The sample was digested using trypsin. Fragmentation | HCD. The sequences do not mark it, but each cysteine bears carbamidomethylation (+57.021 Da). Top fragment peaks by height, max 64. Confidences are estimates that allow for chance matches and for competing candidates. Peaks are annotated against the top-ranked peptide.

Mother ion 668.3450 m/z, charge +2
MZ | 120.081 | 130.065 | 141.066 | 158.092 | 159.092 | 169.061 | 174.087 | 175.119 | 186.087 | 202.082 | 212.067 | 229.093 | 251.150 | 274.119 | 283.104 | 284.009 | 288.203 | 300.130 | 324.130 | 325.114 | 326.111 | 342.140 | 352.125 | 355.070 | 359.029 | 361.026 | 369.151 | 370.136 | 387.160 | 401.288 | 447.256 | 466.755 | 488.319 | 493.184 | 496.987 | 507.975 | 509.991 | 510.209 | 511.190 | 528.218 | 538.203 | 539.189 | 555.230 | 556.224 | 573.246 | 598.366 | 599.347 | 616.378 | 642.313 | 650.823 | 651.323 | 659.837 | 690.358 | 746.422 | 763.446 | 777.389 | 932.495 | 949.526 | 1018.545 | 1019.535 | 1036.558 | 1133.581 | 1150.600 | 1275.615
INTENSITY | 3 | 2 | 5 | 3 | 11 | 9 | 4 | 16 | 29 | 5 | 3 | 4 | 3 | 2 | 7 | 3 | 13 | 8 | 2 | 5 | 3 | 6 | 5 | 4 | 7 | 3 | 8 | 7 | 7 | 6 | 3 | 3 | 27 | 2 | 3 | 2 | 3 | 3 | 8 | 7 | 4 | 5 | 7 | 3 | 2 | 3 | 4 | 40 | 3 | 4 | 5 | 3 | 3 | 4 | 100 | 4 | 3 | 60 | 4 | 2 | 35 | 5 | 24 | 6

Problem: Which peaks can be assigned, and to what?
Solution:
mz,ion
175.119,y1 +R
288.203,y2 +L
401.288,y3 +I
488.319,y4 +S
616.378,y5 +Q
763.446,y6 +F
949.526,y7 +W
1036.558,y8 +S
1150.600,y9 +N
186.087,b2 +AN
300.130,b3 +N
387.160,b4 +S
573.246,b5 +W
598.366,y5-H2O
599.347,y5-NH3
746.422,y6-NH3
932.495,y7-NH3
466.755,y7-NH3++
1018.545,y8-H2O
1019.535,y8-NH3
1133.581,y9-NH3
169.061,b2-NH3
283.104,b3-NH3
369.151,b4-H2O
370.136,b4-NH3
555.230,b5-H2O
158.092,a2
659.837,p-NH3++
174.087,internal NS-CO
202.082,internal NS
229.093,internal NN
274.119,internal SW
120.081,imm. F
159.092,imm. W

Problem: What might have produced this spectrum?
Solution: ANNSWFQSILR
Posterior probability: 99%

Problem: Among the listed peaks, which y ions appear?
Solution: y1, y2, y3, y4, y5, y6, y7, y8 and y9.

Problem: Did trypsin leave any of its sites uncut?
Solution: Missed cleavages: none.

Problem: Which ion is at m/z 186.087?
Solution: That peak, m/z 186.087, is b2: the first 2 residues (AN), charge 1+.

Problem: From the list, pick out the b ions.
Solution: b2, b3, b4 and b5.